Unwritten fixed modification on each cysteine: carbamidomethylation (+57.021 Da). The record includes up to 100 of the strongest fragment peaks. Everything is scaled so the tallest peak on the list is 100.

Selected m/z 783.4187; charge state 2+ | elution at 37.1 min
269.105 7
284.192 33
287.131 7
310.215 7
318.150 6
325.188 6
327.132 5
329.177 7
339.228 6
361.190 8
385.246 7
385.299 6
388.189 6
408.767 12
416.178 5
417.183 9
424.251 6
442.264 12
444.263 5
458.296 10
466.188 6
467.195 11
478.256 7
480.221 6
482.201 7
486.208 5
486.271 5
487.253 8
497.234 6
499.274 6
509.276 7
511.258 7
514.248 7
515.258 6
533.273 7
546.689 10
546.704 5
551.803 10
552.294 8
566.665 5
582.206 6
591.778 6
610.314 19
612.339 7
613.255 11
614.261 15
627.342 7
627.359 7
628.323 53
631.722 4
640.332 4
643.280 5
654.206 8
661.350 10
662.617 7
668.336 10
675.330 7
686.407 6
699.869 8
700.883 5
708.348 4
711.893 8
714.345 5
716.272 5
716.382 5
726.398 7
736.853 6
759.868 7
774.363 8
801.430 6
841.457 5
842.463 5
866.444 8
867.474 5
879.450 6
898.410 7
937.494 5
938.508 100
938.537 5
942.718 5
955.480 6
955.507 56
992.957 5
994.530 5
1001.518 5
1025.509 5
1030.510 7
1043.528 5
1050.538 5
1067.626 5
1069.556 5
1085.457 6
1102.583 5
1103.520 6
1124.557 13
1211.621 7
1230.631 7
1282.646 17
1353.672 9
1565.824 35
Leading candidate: LVAASGEPGPYVLVGH (0.90)
Modifications: none
Molecular formula: C72H112N18O21
Mass error: -1.3 ppm
Bonds covered: 7 of 15
From protein: Alpha/beta hydrolase family protein (CCNA_03409, A0A0H3CD12)
Position in protein: 118-133
Taxon: Caulobacter vibrioides
Neutral mass: 1564.823 Da
Fragment annotation: 284.192 -> b3+, 329.177 -> VAAS internal, 424.251 -> b5-H2O+, 442.264 -> b5+, 610.314 -> b7-H2O+, 627.342 -> PGPYVL internal, 628.323 -> b7+, 668.336 -> y14-H2O++, 841.457 -> y8+, 879.450 -> b10+, 938.508 -> y9+, 1124.557 -> y11+, 1211.621 -> y12+, 1282.646 -> y13+, 1353.672 -> y14+, 1565.824 -> precursor+

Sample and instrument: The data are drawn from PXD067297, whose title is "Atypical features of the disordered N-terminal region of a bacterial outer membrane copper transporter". Taxonomy: Caulobacter vibrioides NA1000. Conditions of this sample: strain: NA1000; medium: PYE. Digestion was done with trypsin. Instrument = timsTOF Pro.